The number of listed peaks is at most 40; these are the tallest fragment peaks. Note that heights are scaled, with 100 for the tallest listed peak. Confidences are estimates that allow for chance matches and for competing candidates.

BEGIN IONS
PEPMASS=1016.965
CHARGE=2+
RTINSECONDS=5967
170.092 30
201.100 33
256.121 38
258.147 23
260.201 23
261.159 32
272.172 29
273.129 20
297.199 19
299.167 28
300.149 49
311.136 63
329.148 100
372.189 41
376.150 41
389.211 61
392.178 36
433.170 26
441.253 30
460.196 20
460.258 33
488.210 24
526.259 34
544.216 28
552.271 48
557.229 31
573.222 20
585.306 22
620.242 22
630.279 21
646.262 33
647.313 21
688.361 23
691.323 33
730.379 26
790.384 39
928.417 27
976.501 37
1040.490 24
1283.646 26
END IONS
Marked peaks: {"261.159": "y3 +GGK", "389.211": "y4 +Q", "552.271": "y5 +Y", "1040.490": "y9", "372.189": "y4-NH3", "329.148": "b4-H2O", "646.262": "b6-H2O"}
Likeliest peptide: SGTTWMSEILDM[+15.9949]IYQGGK
Confidence: very low
Other candidates: SGTTWM[+15.9949]SEILDMIYQGGK (very low)
Measured neutral mass: 2031.915 Da

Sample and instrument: This one is from Rattus norvegicus. Digestion protease: trypsin. Instrument used: impact II.